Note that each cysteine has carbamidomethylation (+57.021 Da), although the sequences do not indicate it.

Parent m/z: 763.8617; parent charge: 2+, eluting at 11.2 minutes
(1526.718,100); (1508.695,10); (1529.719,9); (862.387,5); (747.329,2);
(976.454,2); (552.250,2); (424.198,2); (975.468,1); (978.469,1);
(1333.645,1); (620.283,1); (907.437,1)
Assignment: HGTQQINQAQMDR (confidence 90%)
Precursor error: +2.1 ppm
Matched intensity: 83%
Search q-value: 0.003
Protein: Cobaltochelatase subunit CobS (BruAb1_1997, Q57AN5)
Species: Brucella abortus
Fragment assignments:
y5: 620.283
y7: 862.387
y8: 975.468
b4: 424.198
b5: 552.250
b8: 907.437
b9: 978.469
precursor: 1526.718

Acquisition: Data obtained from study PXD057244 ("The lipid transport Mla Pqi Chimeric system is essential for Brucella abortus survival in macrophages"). Source organism: Brucella abortus. Sample conditions: material: cell lysate; extract: Strep-tag affinity pull-down of MpcA (MagStrep XT beads). Proteins were subjected to digestion with trypsin. MS/MS acquired on timsTOF Pro.